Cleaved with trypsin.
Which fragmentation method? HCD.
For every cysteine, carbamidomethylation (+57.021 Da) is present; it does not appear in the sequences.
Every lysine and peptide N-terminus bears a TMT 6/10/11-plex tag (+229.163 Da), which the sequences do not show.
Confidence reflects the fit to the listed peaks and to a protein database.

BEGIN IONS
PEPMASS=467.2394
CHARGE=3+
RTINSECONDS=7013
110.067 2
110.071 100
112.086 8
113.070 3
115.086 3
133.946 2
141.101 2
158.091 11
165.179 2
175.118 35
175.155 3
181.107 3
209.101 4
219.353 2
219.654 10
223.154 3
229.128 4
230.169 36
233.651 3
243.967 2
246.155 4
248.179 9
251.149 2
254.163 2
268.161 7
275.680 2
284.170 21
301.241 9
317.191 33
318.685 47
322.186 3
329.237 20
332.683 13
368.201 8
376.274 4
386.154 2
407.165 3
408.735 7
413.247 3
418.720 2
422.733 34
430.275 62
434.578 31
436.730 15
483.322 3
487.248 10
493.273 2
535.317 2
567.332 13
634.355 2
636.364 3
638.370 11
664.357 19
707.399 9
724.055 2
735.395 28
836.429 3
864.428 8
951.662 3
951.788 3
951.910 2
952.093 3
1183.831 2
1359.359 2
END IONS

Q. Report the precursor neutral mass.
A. 1398.696 Da, found by subtracting 1.00728 from the m/z and multiplying the difference by 3.

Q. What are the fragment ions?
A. y1 175.118 | y2 246.155 | y3 317.191 | y4 430.275 | y5 567.332 | y5++ 284.170 | y6 638.370 | b1 329.237 | b2++ 233.651 | y1-NH3 158.091 | y2-NH3 229.128 | y4-NH3 413.247 | y8-H3PO4 836.429 | y8-H3PO4++ 418.720 | y9-H3PO4++ 487.248 | b3-H3PO4 535.317 | b3-H3PO4++ 268.161 | b4-H3PO4 664.357 | b4-H3PO4++ 332.683 | b5-H3PO4 735.395 | b5-H3PO4++ 368.201 | b6-H3PO4++ 436.730 | b7-H3PO4++ 493.273 | a1 301.241 | parent-H3PO4+++ 434.578 | int. AH-CO 181.107 | int. AH 209.101 | int. HL-CO 223.154 | int. HL 251.149 | int. AHL 322.186 | imm H 110.071 | imm R-NH3 112.086 | whole tag 230.169

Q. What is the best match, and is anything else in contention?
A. VHS[+79.9663]EAHLAAR
Match probability: 99%

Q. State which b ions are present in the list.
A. b1 and b2.